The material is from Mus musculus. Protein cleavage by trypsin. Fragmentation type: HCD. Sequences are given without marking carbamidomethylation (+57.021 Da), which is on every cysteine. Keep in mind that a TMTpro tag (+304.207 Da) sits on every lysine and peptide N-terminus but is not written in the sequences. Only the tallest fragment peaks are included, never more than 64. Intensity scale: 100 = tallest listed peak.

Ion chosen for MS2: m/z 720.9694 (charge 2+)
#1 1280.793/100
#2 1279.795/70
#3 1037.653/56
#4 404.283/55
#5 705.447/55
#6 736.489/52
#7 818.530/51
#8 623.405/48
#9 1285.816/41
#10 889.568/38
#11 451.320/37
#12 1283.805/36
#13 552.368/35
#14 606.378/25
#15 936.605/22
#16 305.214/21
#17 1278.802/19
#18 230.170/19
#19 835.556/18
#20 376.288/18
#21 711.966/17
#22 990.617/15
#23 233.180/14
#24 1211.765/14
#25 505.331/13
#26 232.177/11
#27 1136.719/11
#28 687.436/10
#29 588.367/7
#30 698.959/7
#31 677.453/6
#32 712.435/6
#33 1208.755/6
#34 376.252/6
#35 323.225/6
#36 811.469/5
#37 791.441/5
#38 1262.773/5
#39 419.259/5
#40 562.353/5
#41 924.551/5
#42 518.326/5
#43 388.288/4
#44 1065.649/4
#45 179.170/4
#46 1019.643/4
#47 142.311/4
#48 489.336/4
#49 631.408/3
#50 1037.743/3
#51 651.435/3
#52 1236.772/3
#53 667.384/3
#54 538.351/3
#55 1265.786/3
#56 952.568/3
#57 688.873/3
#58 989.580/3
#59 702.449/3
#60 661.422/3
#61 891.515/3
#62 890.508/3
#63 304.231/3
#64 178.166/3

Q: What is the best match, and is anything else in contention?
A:
#1 VTTVLATK - almost certain

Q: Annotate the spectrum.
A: {"305.21": "cleaved tag", "376.29": "a1+", "404.28": "b1+", "451.32": "y1+", "505.33": "b2+", "552.37": "y2+", "588.37": "b3-H2O+", "606.38": "b3+", "623.41": "y3+", "677.45": "a4+", "687.44": "b4-H2O+", "705.45": "b4+", "711.97": "p-H2O++", "736.49": "y4+", "818.53": "b5+", "835.56": "y5+", "889.57": "b6+", "936.61": "y6+", "990.62": "b7+", "1019.64": "y7-H2O+", "1037.65": "y7+"}

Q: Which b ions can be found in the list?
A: b1, b2, b3, b4, b5, b6 and b7.